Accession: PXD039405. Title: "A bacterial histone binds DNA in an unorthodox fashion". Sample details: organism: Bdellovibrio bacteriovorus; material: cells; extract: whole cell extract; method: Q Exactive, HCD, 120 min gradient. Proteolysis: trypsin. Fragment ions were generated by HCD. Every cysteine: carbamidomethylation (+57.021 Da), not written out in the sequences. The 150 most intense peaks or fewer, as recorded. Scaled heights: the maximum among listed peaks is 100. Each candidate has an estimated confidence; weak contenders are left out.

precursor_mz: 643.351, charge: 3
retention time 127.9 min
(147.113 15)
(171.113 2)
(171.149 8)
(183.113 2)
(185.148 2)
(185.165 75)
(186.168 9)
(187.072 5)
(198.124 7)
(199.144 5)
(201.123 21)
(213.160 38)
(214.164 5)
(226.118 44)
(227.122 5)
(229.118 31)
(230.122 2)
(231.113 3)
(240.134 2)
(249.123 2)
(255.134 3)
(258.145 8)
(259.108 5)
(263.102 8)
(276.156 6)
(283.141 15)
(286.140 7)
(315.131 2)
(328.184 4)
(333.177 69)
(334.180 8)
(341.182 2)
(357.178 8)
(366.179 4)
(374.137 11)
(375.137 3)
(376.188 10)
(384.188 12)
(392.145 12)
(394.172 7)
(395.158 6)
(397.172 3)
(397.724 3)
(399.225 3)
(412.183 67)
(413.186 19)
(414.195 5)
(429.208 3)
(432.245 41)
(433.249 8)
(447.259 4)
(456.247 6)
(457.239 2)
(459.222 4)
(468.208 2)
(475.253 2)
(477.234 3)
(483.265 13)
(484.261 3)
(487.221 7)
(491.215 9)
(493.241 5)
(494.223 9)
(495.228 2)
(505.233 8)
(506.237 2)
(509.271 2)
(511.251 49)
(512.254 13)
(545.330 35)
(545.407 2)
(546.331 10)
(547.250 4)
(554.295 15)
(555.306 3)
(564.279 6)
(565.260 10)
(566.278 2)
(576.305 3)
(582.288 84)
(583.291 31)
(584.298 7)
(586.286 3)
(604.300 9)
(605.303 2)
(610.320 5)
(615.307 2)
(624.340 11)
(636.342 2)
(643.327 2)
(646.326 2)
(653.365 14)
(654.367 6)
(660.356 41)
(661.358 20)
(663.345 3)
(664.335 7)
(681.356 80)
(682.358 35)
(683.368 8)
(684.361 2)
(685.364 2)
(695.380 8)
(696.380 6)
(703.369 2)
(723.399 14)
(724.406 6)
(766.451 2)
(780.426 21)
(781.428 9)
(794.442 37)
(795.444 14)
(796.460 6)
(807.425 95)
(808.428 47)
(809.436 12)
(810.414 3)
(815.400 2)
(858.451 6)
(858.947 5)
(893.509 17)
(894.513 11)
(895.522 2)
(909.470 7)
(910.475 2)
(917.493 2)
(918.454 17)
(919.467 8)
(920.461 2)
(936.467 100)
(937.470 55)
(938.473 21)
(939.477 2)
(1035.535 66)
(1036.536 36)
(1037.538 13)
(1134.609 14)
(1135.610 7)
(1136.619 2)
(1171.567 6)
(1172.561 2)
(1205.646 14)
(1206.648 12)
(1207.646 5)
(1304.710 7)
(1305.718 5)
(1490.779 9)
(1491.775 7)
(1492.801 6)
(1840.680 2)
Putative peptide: IVPQGEVAVVEFDLVGEK, 60%; else IVPQGDIAVVEFDLVGEK, 35%
Different peptides fit this precursor.
Precursor neutral mass: 1927.031 Da
Fragment ions for the leading candidate: 147.113 -> y1+, 276.156 -> y2+, 333.177 -> y3+, 432.245 -> y4+, 545.330 -> y5+, 660.356 -> y6+, 807.425 -> y7+, 936.467 -> y8+, 1035.535 -> y9+, 1134.609 -> y10+, 1205.646 -> y11+, 1304.710 -> y12+, 1490.779 -> y14+, 858.451 -> y16++, 213.160 -> b2+, 624.340 -> b6+, 723.399 -> b7+, 794.442 -> b8+, 893.509 -> b9+, 258.145 -> y2-H2O+, 918.454 -> y8-H2O+, 509.271 -> y9-H2O++, 185.165 -> a2+, 766.451 -> a8+, 171.113 -> internal VA, 171.149 -> internal VV-CO, 187.072 -> internal GE, 198.124 -> internal PQ-CO, 199.144 -> internal VV, 201.123 -> internal EV-CO, 226.118 -> internal PQ, 229.118 -> internal EV, 263.102 -> internal FD, 283.141 -> internal PQG, 286.140 -> internal GEV, 315.131 -> internal QGE, 328.184 -> internal VVE, 357.178 -> internal GEVA, 374.137 -> internal EFD-H2O, 376.188 -> internal VEF, 392.145 -> internal EFD, 399.225 -> internal EVAV, 412.183 -> internal PQGE, 414.195 -> internal QGEV, 475.253 -> internal VVEF, 491.215 -> internal VEFD, 505.233 -> internal EFDL, 511.251 -> internal PQGEV, 582.288 -> internal PQGEVA, 186.168 -> a2+ isotope, 214.164 -> b2+ isotope, 227.122 -> internal PQ isotope, 230.122 -> internal EV isotope, 334.180 -> y3+ isotope, 375.137 -> internal EFD-H2O isotope, 413.186 -> internal PQGE isotope, 433.249 -> y4+ isotope, 506.237 -> internal EFDL isotope, 512.254 -> internal PQGEV isotope, 546.331 -> y5+ isotope, 583.291 -> internal PQGEVA isotope, 584.298 -> internal PQGEVA 2nd isotope, 661.358 -> y6+ isotope, 724.406 -> b7+ isotope, 795.444 -> b8+ isotope, 808.428 -> y7+ isotope, 809.436 -> y7+ 2nd isotope, 858.947 -> y16++ isotope, 894.513 -> b9+ isotope, 895.522 -> b9+ 2nd isotope, 937.470 -> y8+ isotope, 938.473 -> y8+ 2nd isotope, 939.477 -> y8+ 3rd isotope, 1036.536 -> y9+ isotope, 1037.538 -> y9+ 2nd isotope, 1135.610 -> y10+ isotope, 1136.619 -> y10+ 2nd isotope, 1206.648 -> y11+ isotope, 1207.646 -> y11+ 2nd isotope, 1305.718 -> y12+ isotope, 1491.775 -> y14+ isotope